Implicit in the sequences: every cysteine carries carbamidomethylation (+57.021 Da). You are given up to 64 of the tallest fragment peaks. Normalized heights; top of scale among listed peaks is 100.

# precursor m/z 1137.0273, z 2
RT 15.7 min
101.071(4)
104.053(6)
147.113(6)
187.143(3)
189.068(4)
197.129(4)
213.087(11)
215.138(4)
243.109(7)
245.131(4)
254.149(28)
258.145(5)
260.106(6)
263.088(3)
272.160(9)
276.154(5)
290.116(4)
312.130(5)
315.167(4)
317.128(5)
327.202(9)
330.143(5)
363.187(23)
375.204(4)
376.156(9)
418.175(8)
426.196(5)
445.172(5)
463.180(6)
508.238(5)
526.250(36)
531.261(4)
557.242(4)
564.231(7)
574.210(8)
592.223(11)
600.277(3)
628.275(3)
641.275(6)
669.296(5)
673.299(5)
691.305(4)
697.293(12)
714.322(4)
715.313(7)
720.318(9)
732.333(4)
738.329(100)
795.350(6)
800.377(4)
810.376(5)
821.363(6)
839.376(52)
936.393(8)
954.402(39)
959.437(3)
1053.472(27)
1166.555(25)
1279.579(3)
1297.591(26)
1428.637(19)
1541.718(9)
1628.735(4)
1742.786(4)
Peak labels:
* 738.33 = y(6)
* 839.38 = y(7)
* 954.40 = y(8)
* 526.25 = y(4)
* 254.15 = b(3)-H2O
* 1053.47 = y(9)
* 1297.59 = y(11)
* 1166.56 = y(10)
* 363.19 = y(3)
* 1428.64 = y(12)
* 592.22 = int(PDYSE)
* 213.09 = int(PD)
* 720.32 = y(6)-H2O
* 1541.72 = y(13)
* 272.16 = b(3)
* 936.39 = y(8)-H2O
* 418.18 = int(TGMQ)
* 715.31 = b(7)-NH3
* 243.11 = int(QN)
* 104.05 = immonium M
* 260.11 = int(MQ)
* 147.11 = y(1)
* 641.28 = y(5)
* 463.18 = int(PDYS)
* 821.36 = y(7)-H2O
* 276.15 = y(2)
* 330.14 = int(QNS)
* 317.13 = int(GMQ)
* 312.13 = int(QNS-H2O)
* 508.24 = y(4)-H2O
* 258.15 = y(2)-H2O
* 215.14 = b(2)
* 1742.79 = y(15)
* 315.17 = int(NSL)
* 531.26 = b(5)
* 197.13 = b(2)-H2O
* 101.07 = immonium Q
* 189.07 = int(GM)
* 714.32 = b(7)-H2O
* 290.12 = int(TGM)
* 245.13 = int(LM)
* 732.33 = b(7)
* 187.14 = a(2)
* 263.09 = int(MM)
* 1279.58 = y(11)-H2O
* 628.28 = b(6)-NH3
* 959.44 = b(9)-NH3
Peptide: LTGMQNSLMMLVDTPDYSEK
Posterior probability: 0.99
Monoisotopic mass: 2272.0425 Da
Error: -1.1 ppm
Intensity explained: 85%
Bond coverage: 16 of 19
Order not shown by the fragments: L1-T2, M4-Q5, N6-S7

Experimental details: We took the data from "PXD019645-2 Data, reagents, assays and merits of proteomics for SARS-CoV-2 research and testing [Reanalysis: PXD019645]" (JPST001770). Digestion was done with trypsin. The instrument used was Orbitrap Fusion Lumos.